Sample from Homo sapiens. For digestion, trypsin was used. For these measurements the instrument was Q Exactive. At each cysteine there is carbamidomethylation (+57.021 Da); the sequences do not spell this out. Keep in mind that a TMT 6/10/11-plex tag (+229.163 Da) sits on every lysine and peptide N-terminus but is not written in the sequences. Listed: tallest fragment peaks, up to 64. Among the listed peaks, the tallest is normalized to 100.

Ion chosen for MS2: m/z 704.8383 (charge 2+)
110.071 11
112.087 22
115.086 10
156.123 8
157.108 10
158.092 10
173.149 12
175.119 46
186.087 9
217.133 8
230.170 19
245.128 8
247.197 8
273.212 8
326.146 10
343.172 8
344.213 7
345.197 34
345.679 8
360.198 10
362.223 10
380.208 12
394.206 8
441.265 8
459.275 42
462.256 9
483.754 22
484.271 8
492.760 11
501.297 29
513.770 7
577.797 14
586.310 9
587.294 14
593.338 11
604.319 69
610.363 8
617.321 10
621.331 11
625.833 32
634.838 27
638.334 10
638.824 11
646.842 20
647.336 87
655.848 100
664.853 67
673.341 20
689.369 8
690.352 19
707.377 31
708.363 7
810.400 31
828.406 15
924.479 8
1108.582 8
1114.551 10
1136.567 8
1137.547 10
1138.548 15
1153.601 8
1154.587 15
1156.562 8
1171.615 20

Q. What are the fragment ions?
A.
110.071: immonium H
112.087: immonium R-17
157.108: y1-18
158.092: y1-17
175.119: y1
230.170: tag ion
343.172: y3-17
345.197: b1
360.198: y3
483.754: y8-98^2+
484.271: b2-17
501.297: b2
587.294: y5-17
604.319: y5
610.363: a3
621.331: b3-17
655.848: parent-98^2+
673.341: y6-98
707.377: b4-98
810.400: y7-98

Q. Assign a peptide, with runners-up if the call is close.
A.
  DRHS(ph)PFGQR [confident, 99%]

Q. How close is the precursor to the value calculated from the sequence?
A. The calculated m/z is 704.8379, so the error is +0.6 ppm.

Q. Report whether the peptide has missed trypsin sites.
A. 1, located after R2.

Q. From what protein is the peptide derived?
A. Zinc finger protein 608 (ZNF608, Q9ULD9), residues 1450 to 1458.